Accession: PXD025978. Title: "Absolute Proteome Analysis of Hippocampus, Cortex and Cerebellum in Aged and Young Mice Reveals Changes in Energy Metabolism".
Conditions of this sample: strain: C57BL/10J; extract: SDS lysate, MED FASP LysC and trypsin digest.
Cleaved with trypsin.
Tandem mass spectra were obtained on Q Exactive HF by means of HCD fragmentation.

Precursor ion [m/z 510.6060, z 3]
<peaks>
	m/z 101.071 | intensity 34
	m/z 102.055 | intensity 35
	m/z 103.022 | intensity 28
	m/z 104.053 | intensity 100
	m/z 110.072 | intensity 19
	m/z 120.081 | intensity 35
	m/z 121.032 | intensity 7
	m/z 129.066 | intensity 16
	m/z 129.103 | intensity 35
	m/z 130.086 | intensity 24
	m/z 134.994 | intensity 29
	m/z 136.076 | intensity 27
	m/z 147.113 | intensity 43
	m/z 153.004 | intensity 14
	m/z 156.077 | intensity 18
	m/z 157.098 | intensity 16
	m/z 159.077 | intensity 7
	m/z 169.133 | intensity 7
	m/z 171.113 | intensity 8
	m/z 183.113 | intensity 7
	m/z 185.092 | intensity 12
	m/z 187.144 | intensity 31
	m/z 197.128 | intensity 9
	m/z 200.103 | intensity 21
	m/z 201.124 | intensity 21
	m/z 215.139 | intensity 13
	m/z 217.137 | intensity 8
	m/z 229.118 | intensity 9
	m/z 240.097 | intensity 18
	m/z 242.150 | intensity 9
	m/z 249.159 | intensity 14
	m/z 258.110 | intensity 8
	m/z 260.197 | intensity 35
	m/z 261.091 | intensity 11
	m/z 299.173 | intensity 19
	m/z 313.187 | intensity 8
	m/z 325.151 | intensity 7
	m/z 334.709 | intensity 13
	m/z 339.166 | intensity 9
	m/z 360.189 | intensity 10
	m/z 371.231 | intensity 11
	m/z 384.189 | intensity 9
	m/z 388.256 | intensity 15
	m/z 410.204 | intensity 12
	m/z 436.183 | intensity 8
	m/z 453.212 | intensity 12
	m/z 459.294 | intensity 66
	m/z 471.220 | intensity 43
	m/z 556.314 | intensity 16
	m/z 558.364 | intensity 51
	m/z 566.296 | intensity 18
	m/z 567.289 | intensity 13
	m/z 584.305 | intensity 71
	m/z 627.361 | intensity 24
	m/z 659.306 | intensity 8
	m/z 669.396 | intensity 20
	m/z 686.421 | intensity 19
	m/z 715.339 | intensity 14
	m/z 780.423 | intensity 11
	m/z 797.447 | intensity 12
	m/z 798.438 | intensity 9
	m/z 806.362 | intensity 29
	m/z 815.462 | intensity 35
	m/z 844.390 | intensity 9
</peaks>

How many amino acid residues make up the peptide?
A total of 14 residues.

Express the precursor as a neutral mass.
1528.796 Da; that is (m/z − 1.00728) times 3.

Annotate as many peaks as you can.
104.05 imm M; 584.31 b6; 459.29 y4; 558.36 y5; 471.22 b5; 147.11 y1; 260.20 y2; 129.10 y1-H2O; 102.06 imm E; 815.46 y7; 101.07 imm Q; 130.09 y1-NH3; 200.10 int. AQ; 669.40 y6-NH3; 299.17 int. QVA; 686.42 y6; 566.30 b6-H2O; 240.10 int. EQ-H2O; 157.10 a2; 388.26 y3; 715.34 b7; 185.09 b2; 453.21 b5-H2O; 797.45 y7-H2O; 261.09 int. ME; 371.23 y3-NH3; 798.44 y7-NH3; 242.15 int. QL; 384.19 int. PSAQ; 844.39 b8; 313.19 int. AQL; 171.11 int. VA; 258.11 int. EQ; 159.08 int. SA; 325.15 b4-H2O

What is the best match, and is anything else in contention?
  SPSAQLMEQVAQLK: 99%

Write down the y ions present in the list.
y1, y2, y3, y4, y5, y6 and y7.

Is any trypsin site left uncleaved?
The peptide contains none.

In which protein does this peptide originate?
Dynactin subunit 1 (Dctn1, O08788), residues 1183 to 1196.

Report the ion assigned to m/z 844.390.
For m/z 844.390, the assignment is b8: the first 8 residues (SPSAQLME), charge 1+.